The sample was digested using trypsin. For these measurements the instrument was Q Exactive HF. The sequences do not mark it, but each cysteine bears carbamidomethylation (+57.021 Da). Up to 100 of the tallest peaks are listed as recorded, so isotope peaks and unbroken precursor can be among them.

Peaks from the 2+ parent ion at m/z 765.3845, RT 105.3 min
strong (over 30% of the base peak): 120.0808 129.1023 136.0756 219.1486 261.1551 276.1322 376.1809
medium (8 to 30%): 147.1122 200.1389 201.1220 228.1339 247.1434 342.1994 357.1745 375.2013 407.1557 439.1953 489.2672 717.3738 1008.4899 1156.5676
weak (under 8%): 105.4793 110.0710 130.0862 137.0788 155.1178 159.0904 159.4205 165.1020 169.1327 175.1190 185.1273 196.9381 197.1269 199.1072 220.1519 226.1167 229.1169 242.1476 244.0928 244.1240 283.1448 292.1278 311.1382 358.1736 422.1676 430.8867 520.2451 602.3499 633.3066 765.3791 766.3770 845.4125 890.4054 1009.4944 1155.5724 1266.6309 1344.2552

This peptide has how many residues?
Length: 12 residues.

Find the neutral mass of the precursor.
The calculation (m/z − 1.00728) × 2 returns 1528.754 Da.

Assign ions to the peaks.
ion	m/z
y1	147.11
y2	261.16
y3	376.18
y4	489.27
y5	602.35
y6	717.37
y8	1008.49
y9	1155.57
b2	247.14
b3	375.20
y1-H2O	129.10
y1-NH3	130.09
y3-H2O	358.17
y10-H2O++	633.31
a2	219.15
precursor++	765.38
internal DL-CO	201.12
internal DL	229.12
internal QD	244.09
internal FQ	276.13
internal FY-CO	283.14
internal YQ	292.13
internal FY	311.14
internal DLI	342.20
internal QDL	357.17
internal YQD	407.16
internal QFY	439.20
internal YQDL	520.25
immonium F	120.08
immonium Y	136.08
immonium Y iso1	137.08
a2 iso1	220.15
y8 iso1	1009.49

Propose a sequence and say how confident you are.
VFQFYQDLIDNK
Reliability: 0.99

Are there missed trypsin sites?
Count: 0.

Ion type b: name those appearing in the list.
b2 and b3.

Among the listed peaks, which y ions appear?
y1, y2, y3, y4, y5, y6, y8 and y9.

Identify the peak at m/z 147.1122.
You are looking at y1 at m/z 147.1122, which corresponds to the last residue (K), charge 1+.